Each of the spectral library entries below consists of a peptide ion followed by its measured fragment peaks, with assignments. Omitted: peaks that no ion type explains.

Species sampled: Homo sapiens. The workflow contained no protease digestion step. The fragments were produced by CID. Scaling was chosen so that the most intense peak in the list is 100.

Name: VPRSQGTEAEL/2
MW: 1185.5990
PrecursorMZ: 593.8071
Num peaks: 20
197.128 1 b2
201.087 2 internal EA
243.133 13 y2-H2O
261.144 2 y2
353.230 2 b3
428.219 5 b8²⁺
454.733 2 b9-H2O²⁺
463.738 8 b9²⁺
519.253 29 b10-H2O²⁺
528.259 100 b10²⁺
535.266 7 y10-H2O²⁺
544.272 16 y10²⁺
568.323 9 b5
625.341 2 b6
627.320 2 internal PRSQGT
726.391 10 b7
834.382 4 y8
855.432 18 b8
926.468 37 b9
1055.511 4 b10
ID confidence: near certain